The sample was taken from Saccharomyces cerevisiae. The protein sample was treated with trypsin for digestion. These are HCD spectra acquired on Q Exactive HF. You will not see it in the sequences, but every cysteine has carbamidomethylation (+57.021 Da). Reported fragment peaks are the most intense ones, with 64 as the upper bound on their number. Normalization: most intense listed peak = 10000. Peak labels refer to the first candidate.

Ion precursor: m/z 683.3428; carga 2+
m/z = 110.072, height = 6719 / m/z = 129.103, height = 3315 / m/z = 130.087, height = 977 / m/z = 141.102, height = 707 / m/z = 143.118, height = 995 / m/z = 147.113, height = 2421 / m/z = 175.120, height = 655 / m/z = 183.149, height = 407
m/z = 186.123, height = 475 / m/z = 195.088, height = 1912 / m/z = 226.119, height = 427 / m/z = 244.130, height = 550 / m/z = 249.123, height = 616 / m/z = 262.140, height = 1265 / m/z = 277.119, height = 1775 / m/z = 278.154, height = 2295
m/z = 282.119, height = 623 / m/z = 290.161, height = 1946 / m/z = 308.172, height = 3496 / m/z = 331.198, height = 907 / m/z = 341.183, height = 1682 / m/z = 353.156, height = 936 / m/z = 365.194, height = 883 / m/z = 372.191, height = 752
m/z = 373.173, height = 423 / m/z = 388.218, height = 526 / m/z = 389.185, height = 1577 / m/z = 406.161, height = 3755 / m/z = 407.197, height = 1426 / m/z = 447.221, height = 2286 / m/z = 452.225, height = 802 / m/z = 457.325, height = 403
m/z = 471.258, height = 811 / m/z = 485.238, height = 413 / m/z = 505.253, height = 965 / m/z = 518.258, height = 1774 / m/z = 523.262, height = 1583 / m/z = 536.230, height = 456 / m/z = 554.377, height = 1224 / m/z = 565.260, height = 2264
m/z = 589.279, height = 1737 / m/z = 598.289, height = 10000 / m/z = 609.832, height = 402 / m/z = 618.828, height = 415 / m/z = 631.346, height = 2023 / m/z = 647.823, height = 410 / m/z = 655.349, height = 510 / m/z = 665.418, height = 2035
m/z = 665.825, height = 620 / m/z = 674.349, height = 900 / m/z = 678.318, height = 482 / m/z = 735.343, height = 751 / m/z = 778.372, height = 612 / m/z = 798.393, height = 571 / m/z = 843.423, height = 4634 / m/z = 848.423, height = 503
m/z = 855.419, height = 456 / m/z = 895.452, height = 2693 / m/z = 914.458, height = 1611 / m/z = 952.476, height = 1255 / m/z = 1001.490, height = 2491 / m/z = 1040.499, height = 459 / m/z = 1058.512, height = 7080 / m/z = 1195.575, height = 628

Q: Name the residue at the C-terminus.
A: K, that is, lysine.

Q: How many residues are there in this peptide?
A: Peptide length = 14 residues.

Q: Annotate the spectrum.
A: y1 +K (147.113); y2 +D (262.140); y4 +GQ (447.221); y5 +A (518.258); y6 +I (631.346); y8 +PD (843.423); y9 +A (914.458); y10 +S (1001.490); y11 +G (1058.512); y12 +H (1195.575); y12^2 (598.289); y13^2 +V (647.823); b3 +AVH (308.172); b4 +G (365.194); b5 +S (452.225); b6 +A (523.262); b8 +PD (735.343); b9 +I (848.423); y1-H2O (129.103); y1-NH3 (130.087); y2-H2O (244.130); y3-H2O (372.191); y3-NH3 (373.173); y11-H2O (1040.499); y12-H2O^2 (589.279); b3-H2O (290.161); b6-H2O (505.253); a2 (143.118); int. HG (195.088); int. HGS (282.119); int. HGSA (353.156); Imm-H (110.072)

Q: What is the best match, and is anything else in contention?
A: AVHGSAPDIAGQDK [0.99]

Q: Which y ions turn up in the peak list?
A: y1, y2, y4, y5, y6, y8, y9, y10, y11, y12 and y13.